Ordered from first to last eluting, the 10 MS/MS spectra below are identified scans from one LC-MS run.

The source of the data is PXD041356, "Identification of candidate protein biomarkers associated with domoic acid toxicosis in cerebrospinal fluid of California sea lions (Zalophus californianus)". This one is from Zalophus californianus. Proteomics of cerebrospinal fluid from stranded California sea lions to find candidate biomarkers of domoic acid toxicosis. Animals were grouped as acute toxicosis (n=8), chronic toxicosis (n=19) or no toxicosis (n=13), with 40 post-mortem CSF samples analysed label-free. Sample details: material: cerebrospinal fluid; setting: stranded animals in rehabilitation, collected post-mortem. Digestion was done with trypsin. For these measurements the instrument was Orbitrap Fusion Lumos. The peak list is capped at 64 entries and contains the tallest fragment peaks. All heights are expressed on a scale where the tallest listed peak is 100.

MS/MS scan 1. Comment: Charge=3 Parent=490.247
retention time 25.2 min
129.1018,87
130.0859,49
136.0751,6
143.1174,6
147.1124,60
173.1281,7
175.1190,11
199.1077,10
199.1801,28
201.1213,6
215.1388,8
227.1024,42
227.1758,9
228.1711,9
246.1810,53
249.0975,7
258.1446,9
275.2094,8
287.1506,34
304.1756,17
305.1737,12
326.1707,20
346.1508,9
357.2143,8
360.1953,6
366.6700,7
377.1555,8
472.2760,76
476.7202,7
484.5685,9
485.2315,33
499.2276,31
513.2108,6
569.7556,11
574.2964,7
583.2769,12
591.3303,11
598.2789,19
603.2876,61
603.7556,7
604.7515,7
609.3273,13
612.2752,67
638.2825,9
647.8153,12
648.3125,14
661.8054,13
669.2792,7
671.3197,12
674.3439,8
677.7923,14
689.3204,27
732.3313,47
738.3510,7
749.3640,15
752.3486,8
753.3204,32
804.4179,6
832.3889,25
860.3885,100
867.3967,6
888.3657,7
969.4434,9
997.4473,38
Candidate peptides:
  FRPSDEQHPEVK [99%]
Protein's organism: Zalophus californianus
Interpreted peaks: 147.1124 y1+ | 246.1810 y2+ | 472.2760 y4+ | 305.1737 y5++ | 583.2769 y10++ | 304.1756 b2+ | 603.2876 b5+ | 732.3313 b6+ | 366.6700 b6++ | 860.3885 b7+ | 997.4473 b8+ | 499.2276 b8++ | 612.2752 b10++ | 661.8054 b11++ | 129.1018 y1-H2O+ | 130.0859 y1-NH3+ | 228.1711 y2-H2O+ | 357.2143 y3-H2O+ | 591.3303 y5-H2O+ | 360.1953 y6-H2O++ | 287.1506 b2-NH3+ | 603.7556 b10-NH3++ | 832.3889 a7+ | 484.5685 prec-NH3+++ | 199.1077 internal-PE-CO | 227.1024 internal-PE | 326.1707 internal-PEV

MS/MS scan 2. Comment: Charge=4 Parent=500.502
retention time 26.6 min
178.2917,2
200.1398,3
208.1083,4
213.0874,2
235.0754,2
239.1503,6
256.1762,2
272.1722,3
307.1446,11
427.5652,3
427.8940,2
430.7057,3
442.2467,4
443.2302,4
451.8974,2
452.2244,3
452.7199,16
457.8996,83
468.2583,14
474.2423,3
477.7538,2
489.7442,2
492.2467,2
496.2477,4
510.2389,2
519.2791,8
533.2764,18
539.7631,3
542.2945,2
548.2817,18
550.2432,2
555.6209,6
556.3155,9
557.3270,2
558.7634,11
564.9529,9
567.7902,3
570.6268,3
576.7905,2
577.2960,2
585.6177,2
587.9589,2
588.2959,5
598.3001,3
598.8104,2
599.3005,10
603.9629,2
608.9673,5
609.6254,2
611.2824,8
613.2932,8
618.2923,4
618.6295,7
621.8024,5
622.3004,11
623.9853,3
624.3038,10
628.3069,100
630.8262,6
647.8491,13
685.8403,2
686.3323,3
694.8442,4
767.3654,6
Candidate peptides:
  NLREDVRPDTPRNEC(+57.02)K [99%]
Protein's organism: Zalophus californianus
Interpreted peaks: 307.1446 y2+ | 452.7199 y7++ | 510.2389 y8++ | 558.7634 y9++ | 686.3323 y11++ | 457.8996 y11+++ | 496.2477 y12+++ | 628.3069 b5+ | 442.2467 b7++ | 548.2817 b9++ | 598.8104 b10++ | 564.9529 b14+++ | 618.2923 b15+++ | 550.2432 y9-NH3++ | 611.2824 b5-NH3+ | 539.7631 b9-NH3++ | 200.1398 a2+ | 213.0874 internal-PD | 256.1762 internal-VR | 468.2583 internal-DVRP | 618.6295 b15+++ isotope

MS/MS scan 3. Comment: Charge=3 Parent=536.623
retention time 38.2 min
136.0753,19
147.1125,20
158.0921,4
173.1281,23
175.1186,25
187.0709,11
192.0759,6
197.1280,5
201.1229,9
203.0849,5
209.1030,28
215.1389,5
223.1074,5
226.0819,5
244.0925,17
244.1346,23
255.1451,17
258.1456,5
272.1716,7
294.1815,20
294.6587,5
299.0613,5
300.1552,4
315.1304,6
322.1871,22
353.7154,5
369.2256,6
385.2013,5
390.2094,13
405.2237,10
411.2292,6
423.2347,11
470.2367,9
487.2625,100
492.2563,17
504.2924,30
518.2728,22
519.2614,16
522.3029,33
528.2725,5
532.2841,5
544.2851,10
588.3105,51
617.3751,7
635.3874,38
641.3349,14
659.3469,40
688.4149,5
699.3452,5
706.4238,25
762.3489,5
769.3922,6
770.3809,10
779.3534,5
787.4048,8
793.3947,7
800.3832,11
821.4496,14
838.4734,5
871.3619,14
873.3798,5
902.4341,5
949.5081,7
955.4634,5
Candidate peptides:
  AHLTVLADQATPTNR [99%]
Protein's organism: Zalophus californianus
Interpreted peaks: 175.1186 y1+ | 390.2094 y3+ | 487.2625 y4+ | 244.1346 y4++ | 588.3105 y5+ | 294.6587 y5++ | 659.3469 y6+ | 787.4048 y7+ | 902.4341 y8+ | 209.1030 b2+ | 322.1871 b3+ | 423.2347 b4+ | 522.3029 b5+ | 635.3874 b6+ | 706.4238 b7+ | 353.7154 b7++ | 821.4496 b8+ | 411.2292 b8++ | 949.5081 b9+ | 158.0921 y1-NH3+ | 470.2367 y4-NH3+ | 641.3349 y6-H2O+ | 769.3922 y7-H2O+ | 770.3809 y7-NH3+ | 385.2013 y7-H2O++ | 955.4634 y9-H2O+ | 405.2237 b4-H2O+ | 504.2924 b5-H2O+ | 617.3751 b6-H2O+ | 688.4149 b7-H2O+ | 173.1281 internal-TV-CO | 187.0709 internal-AD | 197.1280 internal-LT-H2O | 201.1229 internal-TV | 215.1389 internal-LT | 244.0925 internal-DQ | 300.1552 internal-LAD | 315.1304 internal-ADQ

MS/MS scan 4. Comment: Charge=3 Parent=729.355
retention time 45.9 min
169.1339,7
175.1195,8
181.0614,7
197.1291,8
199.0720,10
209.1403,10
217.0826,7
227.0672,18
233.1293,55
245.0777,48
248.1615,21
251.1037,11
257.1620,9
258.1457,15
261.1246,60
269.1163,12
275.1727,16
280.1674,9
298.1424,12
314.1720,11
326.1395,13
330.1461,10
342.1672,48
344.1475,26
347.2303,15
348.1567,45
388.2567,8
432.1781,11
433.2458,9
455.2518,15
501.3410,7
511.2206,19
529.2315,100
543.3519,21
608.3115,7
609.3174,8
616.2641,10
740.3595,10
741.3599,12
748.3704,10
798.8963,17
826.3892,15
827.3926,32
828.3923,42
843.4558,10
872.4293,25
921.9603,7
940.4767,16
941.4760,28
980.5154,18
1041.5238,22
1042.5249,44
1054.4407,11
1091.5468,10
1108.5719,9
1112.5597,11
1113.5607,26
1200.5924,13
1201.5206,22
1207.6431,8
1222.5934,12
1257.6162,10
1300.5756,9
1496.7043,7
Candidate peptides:
  EDVVFTC(+57.02)QVQHDGQPVVTK [90%]
Protein's organism: Zalophus californianus
Interpreted peaks: 248.1615 y2+ | 347.2303 y3+ | 543.3519 y5+ | 843.4558 y8+ | 980.5154 y9+ | 1108.5719 y10+ | 1207.6431 y11+ | 748.3704 y13++ | 798.8963 y14++ | 872.4293 y15++ | 921.9603 y16++ | 245.0777 b2+ | 344.1475 b3+ | 1091.5468 y10-NH3+ | 227.0672 b2-H2O+ | 326.1395 b3-H2O+ | 217.0826 a2+ | 314.1720 internal-DVV

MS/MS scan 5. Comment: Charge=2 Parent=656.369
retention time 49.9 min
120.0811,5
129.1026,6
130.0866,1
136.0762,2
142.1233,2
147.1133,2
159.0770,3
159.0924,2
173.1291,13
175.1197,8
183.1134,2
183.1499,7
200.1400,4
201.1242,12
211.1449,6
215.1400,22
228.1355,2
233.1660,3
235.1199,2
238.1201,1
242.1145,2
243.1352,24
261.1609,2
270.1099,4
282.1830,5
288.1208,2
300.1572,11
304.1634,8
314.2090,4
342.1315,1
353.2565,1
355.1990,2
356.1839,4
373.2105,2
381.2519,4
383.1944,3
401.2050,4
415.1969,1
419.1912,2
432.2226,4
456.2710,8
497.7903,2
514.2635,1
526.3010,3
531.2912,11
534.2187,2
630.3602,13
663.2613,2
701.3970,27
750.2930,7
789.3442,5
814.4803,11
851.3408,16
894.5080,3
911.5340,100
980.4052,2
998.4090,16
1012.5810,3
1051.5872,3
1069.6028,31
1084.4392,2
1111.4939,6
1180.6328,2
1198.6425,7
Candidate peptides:
  IEGTPLAVVQER [99%]
Protein's organism: Zalophus californianus
Interpreted peaks: 175.1197 y1+ | 304.1634 y2+ | 432.2226 y3+ | 531.2912 y4+ | 630.3602 y5+ | 701.3970 y6+ | 814.4803 y7+ | 911.5340 y8+ | 456.2710 y8++ | 1012.5810 y9+ | 1069.6028 y10+ | 1198.6425 y11+ | 243.1352 b2+ | 300.1572 b3+ | 401.2050 b4+ | 415.1969 y3-NH3+ | 514.2635 y4-NH3+ | 894.5080 y8-NH3+ | 497.7903 y9-H2O++ | 1051.5872 y10-H2O+ | 526.3010 y10-H2O++ | 1180.6328 y11-H2O+ | 383.1944 b4-H2O+ | 215.1400 a2+ | 373.2105 a4+ | 159.0770 internal-GT | 183.1499 internal-PL-CO | 200.1400 internal-VQ-CO | 211.1449 internal-PL | 228.1355 internal-VQ | 270.1099 internal-EGT-H2O | 282.1830 internal-PLA | 288.1208 internal-EGT | 381.2519 internal-PLAV

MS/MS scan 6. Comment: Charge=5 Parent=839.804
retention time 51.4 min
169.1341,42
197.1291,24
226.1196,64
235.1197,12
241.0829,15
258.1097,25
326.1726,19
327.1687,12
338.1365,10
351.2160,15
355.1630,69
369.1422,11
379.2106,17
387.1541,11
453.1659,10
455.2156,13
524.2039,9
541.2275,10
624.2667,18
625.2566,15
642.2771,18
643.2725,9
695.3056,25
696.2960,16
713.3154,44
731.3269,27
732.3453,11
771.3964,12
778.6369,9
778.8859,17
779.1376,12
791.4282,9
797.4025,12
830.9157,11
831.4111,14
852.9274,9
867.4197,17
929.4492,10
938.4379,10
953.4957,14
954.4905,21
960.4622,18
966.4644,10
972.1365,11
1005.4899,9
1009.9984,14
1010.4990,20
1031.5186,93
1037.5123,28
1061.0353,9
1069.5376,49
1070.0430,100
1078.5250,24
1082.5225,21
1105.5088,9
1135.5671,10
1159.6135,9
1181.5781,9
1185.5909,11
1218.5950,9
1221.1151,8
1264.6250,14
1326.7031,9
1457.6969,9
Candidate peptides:
  QEETATAPQEPVEEQSATIHVSETWEQKPHFESSTVK [90%]
Protein's organism: Zalophus californianus
Interpreted peaks: 797.4025 y7+ | 1031.5186 y9+ | 1159.6135 y10+ | 960.4622 y16++ | 1009.9984 y17++ | 1078.5250 y18++ | 1185.5909 y20++ | 1221.1151 y21++ | 1264.6250 y22++ | 1457.6969 y25++ | 972.1365 y25+++ | 1037.5123 y27+++ | 258.1097 b2+ | 387.1541 b3+ | 731.3269 b7+ | 241.0829 b2-NH3+ | 369.1422 b3-H2O+ | 541.2275 b5-H2O+ | 642.2771 b6-H2O+ | 713.3154 b7-H2O+ | 326.1726 internal-EPV | 355.1630 internal-PQE | 455.2156 internal-EPVE | 1010.4990 y17++ isotope

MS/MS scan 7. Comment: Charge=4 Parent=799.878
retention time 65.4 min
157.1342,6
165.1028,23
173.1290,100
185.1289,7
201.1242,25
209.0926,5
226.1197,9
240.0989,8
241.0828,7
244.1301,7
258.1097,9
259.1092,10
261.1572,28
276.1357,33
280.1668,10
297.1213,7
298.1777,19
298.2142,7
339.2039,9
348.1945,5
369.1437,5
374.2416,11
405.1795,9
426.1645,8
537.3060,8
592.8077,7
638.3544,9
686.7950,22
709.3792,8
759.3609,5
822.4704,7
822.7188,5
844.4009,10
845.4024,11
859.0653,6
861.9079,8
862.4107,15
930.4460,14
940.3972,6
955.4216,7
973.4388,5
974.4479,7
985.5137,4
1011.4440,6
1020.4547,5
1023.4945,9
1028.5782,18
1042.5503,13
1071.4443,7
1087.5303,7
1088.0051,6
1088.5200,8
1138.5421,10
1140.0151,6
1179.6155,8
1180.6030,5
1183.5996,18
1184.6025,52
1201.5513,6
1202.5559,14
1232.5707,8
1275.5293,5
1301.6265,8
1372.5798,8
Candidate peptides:
  SIFQEQGMTESVHNWQDHGYLATYINK [99%]
Interpreted peaks: 261.1572 y2+ | 374.2416 y3+ | 537.3060 y4+ | 638.3544 y5+ | 709.3792 y6+ | 822.4704 y7+ | 1042.5503 y9+ | 1179.6155 y10+ | 861.9079 y14++ | 930.4460 y15++ | 1023.4945 y17++ | 1088.0051 y18++ | 1138.5421 y19++ | 759.3609 y19+++ | 1232.5707 y21++ | 201.1242 b2+ | 348.1945 b3+ | 244.1301 y2-NH3+ | 173.1290 a2+ | 405.1795 internal-FQE | 862.4107 y14++ isotope

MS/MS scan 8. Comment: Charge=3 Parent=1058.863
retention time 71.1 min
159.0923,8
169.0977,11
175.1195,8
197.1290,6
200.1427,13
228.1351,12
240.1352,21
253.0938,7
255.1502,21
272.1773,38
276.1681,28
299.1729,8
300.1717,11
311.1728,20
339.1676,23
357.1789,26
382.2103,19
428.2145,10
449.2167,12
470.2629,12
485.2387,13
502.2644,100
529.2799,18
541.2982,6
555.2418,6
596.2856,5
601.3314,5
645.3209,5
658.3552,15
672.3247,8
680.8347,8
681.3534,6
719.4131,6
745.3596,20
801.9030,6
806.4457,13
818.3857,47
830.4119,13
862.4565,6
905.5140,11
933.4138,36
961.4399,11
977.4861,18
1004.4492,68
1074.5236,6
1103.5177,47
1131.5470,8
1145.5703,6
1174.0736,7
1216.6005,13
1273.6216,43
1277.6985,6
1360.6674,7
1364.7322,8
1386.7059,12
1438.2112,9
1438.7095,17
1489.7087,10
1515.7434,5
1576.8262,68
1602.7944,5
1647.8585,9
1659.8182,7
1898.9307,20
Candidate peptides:
  WLPAAAAFPVHDPASGAELGLVADC(+57.02)GVPETR [99%]
Protein's organism: Zalophus californianus
Interpreted peaks: 175.1195 y1+ | 276.1681 y2+ | 502.2644 y4+ | 601.3314 y5+ | 658.3552 y6+ | 818.3857 y7+ | 933.4138 y8+ | 1004.4492 y9+ | 1103.5177 y10+ | 1216.6005 y11+ | 1273.6216 y12+ | 1386.7059 y13+ | 1515.7434 y14+ | 1898.9307 y19+ | 1174.0736 y23++ | 1438.2112 y29++ | 300.1717 b2+ | 1659.8182 b17+ | 830.4119 b17++ | 485.2387 y4-NH3+ | 272.1773 a2+ | 169.0977 internal-PA | 197.1290 internal-PV | 240.1352 internal-PAA | 253.0938 internal-HD | 311.1728 internal-PAAA | 382.2103 internal-PAAAA | 449.2167 internal-PVHD | 529.2799 internal-PAAAAF | 159.0923 immonium W | 1438.7095 y29++ isotope
Looks chimeric with: EINLAPDSSSVVVSGLMVATK (2+, m/z 1059.07): 357.1789 b3+ | 470.2629 b4+ | 541.2982 b5+ | 719.4131 y7+ | 806.4457 y8+ | 905.5140 y9+ | 1576.8262 y16+ | 1647.8585 y17+

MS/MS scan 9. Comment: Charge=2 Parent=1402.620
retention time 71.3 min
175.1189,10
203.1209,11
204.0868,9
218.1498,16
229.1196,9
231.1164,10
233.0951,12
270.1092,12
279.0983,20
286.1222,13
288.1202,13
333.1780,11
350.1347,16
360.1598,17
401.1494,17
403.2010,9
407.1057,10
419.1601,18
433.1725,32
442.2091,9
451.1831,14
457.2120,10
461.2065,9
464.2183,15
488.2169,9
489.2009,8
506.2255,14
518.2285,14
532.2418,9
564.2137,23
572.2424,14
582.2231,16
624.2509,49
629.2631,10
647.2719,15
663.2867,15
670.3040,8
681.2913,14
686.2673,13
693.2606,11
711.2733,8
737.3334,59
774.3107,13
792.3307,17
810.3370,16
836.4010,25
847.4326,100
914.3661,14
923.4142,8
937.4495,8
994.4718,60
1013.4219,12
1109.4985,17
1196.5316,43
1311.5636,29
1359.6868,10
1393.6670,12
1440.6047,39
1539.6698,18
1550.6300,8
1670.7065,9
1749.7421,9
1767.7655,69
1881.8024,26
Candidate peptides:
  YDATMVEINPMVEDSDGTVLC(+57.02)MDAK [99%]
Protein's organism: Zalophus californianus
Interpreted peaks: 218.1498 y2+ | 333.1780 y3+ | 464.2183 y4+ | 624.2509 y5+ | 737.3334 y6+ | 836.4010 y7+ | 937.4495 y8+ | 994.4718 y9+ | 1109.4985 y10+ | 1196.5316 y11+ | 1311.5636 y12+ | 1440.6047 y13+ | 1539.6698 y14+ | 1670.7065 y15+ | 1767.7655 y16+ | 1881.8024 y17+ | 279.0983 b2+ | 350.1347 b3+ | 451.1831 b4+ | 582.2231 b5+ | 681.2913 b6+ | 810.3370 b7+ | 923.4142 b8+ | 647.2719 y12-H2O++ | 1749.7421 y16-H2O+ | 433.1725 b4-H2O+ | 564.2137 b5-H2O+ | 663.2867 b6-H2O+ | 792.3307 b7-H2O+ | 203.1209 internal-MV-CO | 229.1196 internal-VE | 231.1164 internal-MV | 233.0951 internal-TM | 270.1092 internal-DAT-H2O | 288.1202 internal-DAT | 360.1598 internal-MVE | 403.2010 internal-ATMV | 407.1057 internal-C(+57.02)MD | 419.1601 internal-DATM | 442.2091 internal-NPMV | 457.2120 internal-PMVE | 461.2065 internal-TMVE | 572.2424 internal-PMVED

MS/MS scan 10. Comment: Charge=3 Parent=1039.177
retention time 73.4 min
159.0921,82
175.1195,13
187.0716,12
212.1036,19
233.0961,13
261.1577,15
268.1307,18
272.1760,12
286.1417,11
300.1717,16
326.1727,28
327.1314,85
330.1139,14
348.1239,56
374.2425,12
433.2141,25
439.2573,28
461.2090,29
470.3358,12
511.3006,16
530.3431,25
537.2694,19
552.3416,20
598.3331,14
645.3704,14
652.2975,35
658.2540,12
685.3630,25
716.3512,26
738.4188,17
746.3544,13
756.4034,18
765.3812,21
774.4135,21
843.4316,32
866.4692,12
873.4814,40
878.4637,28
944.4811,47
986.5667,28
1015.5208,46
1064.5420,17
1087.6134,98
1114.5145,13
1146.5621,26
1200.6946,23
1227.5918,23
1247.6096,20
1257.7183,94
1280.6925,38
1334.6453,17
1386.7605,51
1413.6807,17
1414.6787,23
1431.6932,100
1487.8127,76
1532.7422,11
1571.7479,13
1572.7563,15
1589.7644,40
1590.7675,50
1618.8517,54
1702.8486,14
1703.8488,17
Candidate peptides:
  EGYPNDPIDLLWLGTPSTMATSASSHLNK [99%]
Protein's organism: Zalophus californianus
Interpreted peaks: 261.1577 y2+ | 374.2425 y3+ | 511.3006 y4+ | 598.3331 y5+ | 685.3630 y6+ | 756.4034 y7+ | 843.4316 y8+ | 944.4811 y9+ | 1015.5208 y10+ | 1146.5621 y11+ | 1247.6096 y12+ | 1334.6453 y13+ | 1431.6932 y14+ | 716.3512 y14++ | 1532.7422 y15+ | 1589.7644 y16+ | 1702.8486 y17+ | 187.0716 b2+ | 1114.5145 b10+ | 1227.5918 b11+ | 1413.6807 b12+ | 1414.6787 y14-NH3+ | 1571.7479 y16-H2O+ | 658.2540 b6-H2O+ | 268.1307 internal-TPS-H2O | 286.1417 internal-TPS | 326.1727 internal-DPI | 327.1314 internal-PND | 439.2573 internal-PIDL | 537.2694 internal-PNDPI | 552.3416 internal-PIDLL | 652.2975 internal-PNDPID | 738.4188 internal-PIDLLW | 159.0921 immonium W | 1572.7563 y16-H2O+ isotope | 1590.7675 y16+ isotope | 1703.8488 y17+ isotope